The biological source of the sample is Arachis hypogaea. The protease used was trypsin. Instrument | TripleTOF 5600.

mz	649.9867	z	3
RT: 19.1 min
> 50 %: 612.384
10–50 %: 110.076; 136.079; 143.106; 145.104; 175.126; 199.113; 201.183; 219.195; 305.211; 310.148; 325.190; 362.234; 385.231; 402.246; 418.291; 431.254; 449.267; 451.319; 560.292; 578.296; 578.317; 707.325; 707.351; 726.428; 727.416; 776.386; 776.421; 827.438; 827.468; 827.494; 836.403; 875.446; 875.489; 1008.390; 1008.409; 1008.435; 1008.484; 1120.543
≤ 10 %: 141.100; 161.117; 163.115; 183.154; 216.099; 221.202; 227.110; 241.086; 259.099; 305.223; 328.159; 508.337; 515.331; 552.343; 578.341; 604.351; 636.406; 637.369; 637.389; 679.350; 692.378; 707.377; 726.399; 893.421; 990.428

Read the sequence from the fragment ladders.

Precursor m/z 649.9867 at 3+ works out to 1946.938 Da neutral mass.

y series | from C-terminus | start H2O + H+ (19.018):
y 402.246: +383.228 = residues not identified by this step
y 515.331: +113.085 = L/I
y 612.384: +97.053 = P
y 726.428: +114.044 = N
y 827.468: +101.040 = T
Last y -> MH+ (whole peptide): 1120.48 = residues not identified by this step

With a proton (1.007) as the starting point, the b ladder from the N-terminus reads:
b1 362.234: +361.227 = G with the terminal +304.21
b2 449.267: +87.033 = S
b3 578.317: +129.050 = E
b4 707.351: +129.034 = E
b5 836.403: +129.052 = E
b6 893.421: +57.018 = G
b7 1008.435: +115.014 = D

Across the two ladders, b 1008.435 to the complement of y 827.468: 113.05 = L/I

Putting the steps together: [+304.2054]-GSEEEGDLTNPL<gap 383.228>. This is not a full sequence. Read L as L or I.

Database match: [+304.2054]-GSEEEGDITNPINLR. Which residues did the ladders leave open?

The gap of 383.228 is NLR, calculated 383.228.
Whole peptide: calculated 1946.985 Da, measured 1946.938.

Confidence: 0.99
Fragment ions: 305.211: cleaved tag; 325.190: int. NPI; 362.234: b1; 402.246: y3; 431.254: b2-H2O; 449.267: b2; 515.331: y4; 560.292: b3-H2O; 578.317: b3; 612.384: y5; 707.351: b4; 726.428: y6; 827.468: y7; 836.403: b5; 893.421: b6; 990.428: b7-H2O; 1008.435: b7